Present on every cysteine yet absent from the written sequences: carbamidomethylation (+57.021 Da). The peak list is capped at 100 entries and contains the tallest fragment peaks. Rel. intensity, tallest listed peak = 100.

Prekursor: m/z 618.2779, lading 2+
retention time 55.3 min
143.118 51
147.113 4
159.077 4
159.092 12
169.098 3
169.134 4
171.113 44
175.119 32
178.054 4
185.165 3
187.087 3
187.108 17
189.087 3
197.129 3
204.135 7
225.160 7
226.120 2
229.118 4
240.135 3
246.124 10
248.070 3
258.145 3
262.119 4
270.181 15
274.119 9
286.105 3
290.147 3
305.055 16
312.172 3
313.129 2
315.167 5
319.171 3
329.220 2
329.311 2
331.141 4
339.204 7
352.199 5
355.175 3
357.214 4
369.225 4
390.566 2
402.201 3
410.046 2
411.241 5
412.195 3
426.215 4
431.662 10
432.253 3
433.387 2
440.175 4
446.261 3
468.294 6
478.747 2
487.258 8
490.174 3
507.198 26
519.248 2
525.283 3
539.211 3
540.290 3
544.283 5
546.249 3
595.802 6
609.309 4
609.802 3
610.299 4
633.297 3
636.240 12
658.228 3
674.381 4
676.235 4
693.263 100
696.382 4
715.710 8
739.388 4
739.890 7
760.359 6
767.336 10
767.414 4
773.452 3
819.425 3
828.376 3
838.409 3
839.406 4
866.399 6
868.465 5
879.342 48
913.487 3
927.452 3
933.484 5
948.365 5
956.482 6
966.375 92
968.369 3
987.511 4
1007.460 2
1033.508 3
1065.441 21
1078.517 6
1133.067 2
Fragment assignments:
175.119: y1 +R
290.147: y2 +D
507.198: y4 +GC
636.240: y5 +E
693.263: y6 +G
879.342: y7 +W
440.175: y7++
966.375: y8 +S
1065.441: y9 +V
171.113: b2 +GI
270.181: b3 +V
357.214: b4 +S
490.174: y4-NH3
676.235: y6-NH3
431.662: y7-NH3++
948.365: y8-H2O
339.204: b4-H2O
525.283: b5-H2O
143.118: a2
329.220: a4
169.098: int. VS-H2O
187.108: int. VS
246.124: int. SW-CO
274.119: int. SW
313.129: int. SWG-H2O
331.141: int. SWG
159.092: imm(W)
Proposed peptide: GIVSWGEGCDR (99%)
Modifications: only the fixed ones | Chemical formula: C51H78N16O18S | Theoretical neutral mass: 1234.5401 Da | Error: +1.0 ppm | Explained intensity: 65% | Specificity: one end was not made by the enzyme

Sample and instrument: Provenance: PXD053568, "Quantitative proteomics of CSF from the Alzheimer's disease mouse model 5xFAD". The origin of the sample is Mus musculus. The study tests how amyloid pathology in the 5xFAD Alzheimer's disease mouse model changes the cerebrospinal fluid proteome, using an improved CSF collection method. CSF from 7-month-old 5xFAD mice and wild-type littermates (n = 5 each) was analysed by label-free LC-MS/MS with both data-dependent and data-independent acquisition. Experimental condition: material: cerebrospinal fluid. Proteins were proteolysed with trypsin. Mass spectrometer Q Exactive HF, fragmentation HCD.